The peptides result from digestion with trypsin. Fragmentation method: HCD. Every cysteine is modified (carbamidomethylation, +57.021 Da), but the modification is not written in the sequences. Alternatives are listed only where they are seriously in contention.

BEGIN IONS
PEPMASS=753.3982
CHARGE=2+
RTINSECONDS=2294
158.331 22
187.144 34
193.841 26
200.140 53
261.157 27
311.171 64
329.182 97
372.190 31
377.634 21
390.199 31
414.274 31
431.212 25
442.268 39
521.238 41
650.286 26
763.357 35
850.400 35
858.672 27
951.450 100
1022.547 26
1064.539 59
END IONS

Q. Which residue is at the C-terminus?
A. Lysine [K].

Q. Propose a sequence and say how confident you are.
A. ITNLLTSIEMENK
Match probability: 99%

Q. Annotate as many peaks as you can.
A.
mz,ion
261.157,y2
390.199,y3
521.238,y4
650.286,y5
763.357,y6
850.400,y7
951.450,y8
1064.539,y9
329.182,b3
442.268,b4
372.190,y3-H2O
311.171,b3-H2O
187.144,a2
414.274,a4
431.212,int TSIE